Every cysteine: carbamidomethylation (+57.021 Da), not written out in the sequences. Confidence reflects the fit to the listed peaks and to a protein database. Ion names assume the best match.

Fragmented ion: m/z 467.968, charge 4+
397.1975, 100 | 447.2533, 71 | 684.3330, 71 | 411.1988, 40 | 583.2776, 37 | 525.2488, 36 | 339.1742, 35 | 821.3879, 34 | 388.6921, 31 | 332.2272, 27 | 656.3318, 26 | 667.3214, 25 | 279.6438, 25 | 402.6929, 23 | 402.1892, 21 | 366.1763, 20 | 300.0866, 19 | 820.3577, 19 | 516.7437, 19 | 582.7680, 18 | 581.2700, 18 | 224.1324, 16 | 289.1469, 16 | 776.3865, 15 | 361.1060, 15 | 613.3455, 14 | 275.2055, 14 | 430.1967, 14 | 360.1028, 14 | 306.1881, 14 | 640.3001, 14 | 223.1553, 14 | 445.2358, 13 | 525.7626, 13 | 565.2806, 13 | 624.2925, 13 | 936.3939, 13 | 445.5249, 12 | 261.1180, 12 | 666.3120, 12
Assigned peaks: 447.2533 is y4, 684.3330 is b6, 411.1988 is b7++, 583.2776 is b5, 525.2488 is b9++, 339.1742 is b3-H2O, 821.3879 is b7, 332.2272 is y3, 656.3318 is a6, 279.6438 is y5-H2O++, 402.6929 is b7-NH3++, 402.1892 is b7-H2O++, 366.1763 is internal HLD, 820.3577 is y7, 516.7437 is b9-NH3++, 581.2700 is b10-NH3++, 224.1324 is y4++, 275.2055 is y2, 360.1028 is internal DED, 565.2806 is b5-H2O, 666.3120 is b6-H2O
Candidate: EARPETHLDEDEDGKK
Estimated confidence: probable
PTMs: none | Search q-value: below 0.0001 | Protein: DNA (cytosine-5)-methyltransferase 1 (Dnmt1, P13864) | Location: 261-276 | Species: Mus musculus

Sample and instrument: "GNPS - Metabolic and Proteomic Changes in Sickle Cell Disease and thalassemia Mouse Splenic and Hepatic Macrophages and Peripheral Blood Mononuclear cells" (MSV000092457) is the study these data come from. Sample species: Mus musculus. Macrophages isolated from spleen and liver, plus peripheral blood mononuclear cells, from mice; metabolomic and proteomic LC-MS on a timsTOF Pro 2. Sample conditions: material: spleen macrophages; health: beta-thalassemia; genotype: Hbbth3/+ (heterozygous beta1/beta2 globin deletion). Cleaved with trypsin. The data come from timsTOF Pro 2.